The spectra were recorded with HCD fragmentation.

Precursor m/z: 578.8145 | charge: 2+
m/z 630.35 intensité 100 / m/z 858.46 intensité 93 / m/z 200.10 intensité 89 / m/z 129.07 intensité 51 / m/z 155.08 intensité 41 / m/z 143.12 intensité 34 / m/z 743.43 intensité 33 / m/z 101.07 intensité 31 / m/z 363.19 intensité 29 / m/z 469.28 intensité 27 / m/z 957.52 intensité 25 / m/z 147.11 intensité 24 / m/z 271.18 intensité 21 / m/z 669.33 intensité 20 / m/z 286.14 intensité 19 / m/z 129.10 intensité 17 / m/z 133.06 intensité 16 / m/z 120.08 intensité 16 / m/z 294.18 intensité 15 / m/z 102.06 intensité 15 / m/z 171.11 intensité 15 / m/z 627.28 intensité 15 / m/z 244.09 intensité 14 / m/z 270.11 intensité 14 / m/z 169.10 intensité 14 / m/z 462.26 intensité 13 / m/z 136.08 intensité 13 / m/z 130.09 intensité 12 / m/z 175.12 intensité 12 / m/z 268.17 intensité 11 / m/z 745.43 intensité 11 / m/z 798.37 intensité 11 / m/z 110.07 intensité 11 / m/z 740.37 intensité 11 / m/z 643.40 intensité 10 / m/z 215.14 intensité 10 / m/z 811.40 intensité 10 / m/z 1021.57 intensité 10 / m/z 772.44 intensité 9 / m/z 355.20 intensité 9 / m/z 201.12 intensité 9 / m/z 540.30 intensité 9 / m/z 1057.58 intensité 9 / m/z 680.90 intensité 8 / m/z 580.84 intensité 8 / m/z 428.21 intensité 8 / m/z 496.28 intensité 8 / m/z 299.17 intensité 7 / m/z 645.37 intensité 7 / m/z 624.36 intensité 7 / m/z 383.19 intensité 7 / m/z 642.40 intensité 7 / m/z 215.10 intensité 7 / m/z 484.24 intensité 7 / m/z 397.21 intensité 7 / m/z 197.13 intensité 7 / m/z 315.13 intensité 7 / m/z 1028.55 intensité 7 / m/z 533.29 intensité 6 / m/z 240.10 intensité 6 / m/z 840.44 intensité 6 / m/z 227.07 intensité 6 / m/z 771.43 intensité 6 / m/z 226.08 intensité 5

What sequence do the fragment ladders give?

The precursor m/z of 578.8145 at charge 2+ translates to a neutral mass of 1155.614 Da.

y ions read from the C-terminal end; the starting point is water plus a proton (19.018):
y1 147.11: +128.09 = K
y3 363.19: +216.08 = possibly D + T, or E + S (order not shown)
y4 462.26: +99.07 = V
y5 533.29: +71.03 = A
y6 630.35: +97.06 = P
y7 743.43: +113.08 = L/I
y8 858.46: +115.03 = D
y9 957.52: +99.06 = V
y10 1028.55: +71.03 = A
MH+ minus the last y ion: 128.07 = possibly Q, or A + G (order not shown)

The b series goes from the N-terminus, and its starting value is a proton (1.007):
b ion 129.07: +128.06 = possibly Q, or A + G (order not shown)
b ion 200.10: +71.03 = A
b ion 299.17: +99.07 = V

Together the steps give <gap 128.06>AVDLPAV<gap 216.08>K, with each open stretch written as its mass. Read L as L or I.

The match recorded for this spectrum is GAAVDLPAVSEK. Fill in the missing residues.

GA accounts for the 128.06 gap (calc. 128.059).
SE accounts for the 216.08 gap (calc. 216.075).
The peptide's calculated mass is 1155.614 Da.

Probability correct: 99%
Fragment matches: 101.07 (a2), 102.06 (imm. E), 129.07 (b2), 129.10 (y1-18), 130.09 (y1-17), 143.12 (int AV-28), 147.11 (y1), 169.10 (int PA), 171.11 (int AV), 200.10 (b3), 215.10 (int VD), 268.17 (int PAV), 271.18 (a4), 286.14 (int AVD), 299.17 (b4), 355.20 (int PAVS), 363.19 (y3), 397.21 (int DLPA), 462.26 (y4), 484.24 (int PAVSE), 533.29 (y5), 630.35 (y6), 743.43 (y7), 840.44 (y8-18), 858.46 (y8), 957.52 (y9), 1028.55 (y10)